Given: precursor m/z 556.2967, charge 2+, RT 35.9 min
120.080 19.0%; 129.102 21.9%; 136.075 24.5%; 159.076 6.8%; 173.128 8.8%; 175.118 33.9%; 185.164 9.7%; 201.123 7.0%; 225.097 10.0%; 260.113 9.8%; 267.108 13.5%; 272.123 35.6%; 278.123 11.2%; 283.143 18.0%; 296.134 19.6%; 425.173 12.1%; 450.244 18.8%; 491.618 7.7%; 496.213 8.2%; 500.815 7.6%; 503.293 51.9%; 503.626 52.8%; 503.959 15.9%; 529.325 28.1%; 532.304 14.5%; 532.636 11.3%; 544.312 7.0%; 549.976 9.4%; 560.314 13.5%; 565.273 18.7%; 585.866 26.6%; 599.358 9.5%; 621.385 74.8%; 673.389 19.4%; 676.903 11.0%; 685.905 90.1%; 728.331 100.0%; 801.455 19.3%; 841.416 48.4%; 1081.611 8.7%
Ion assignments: 120.080 [immonium F]; 136.075 [immonium Y]; 175.118 [y1]; 283.143 [a2]; 560.314 [y5]; 673.389 [y6]; 801.455 [y7]
First choice: FYQIINASR
Match confidence: firm
Modifications: none
Bond coverage: 4 of 8
Protein match: Dicer-related helicase (drh-1, G5EDI8)
Organism: Caenorhabditis elegans
Residues the ladder does not order: F1-Y2, I5-S8

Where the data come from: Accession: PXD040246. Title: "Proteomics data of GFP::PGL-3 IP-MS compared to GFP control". The sample under study is from Caenorhabditis elegans. The sample: material: embryos; treatment: heat stress (26 °C); extract: GFP-Trap immunoprecipitation. Peptides were produced with trypsin as the protease. These are HCD spectra acquired on Orbitrap Exploris 480.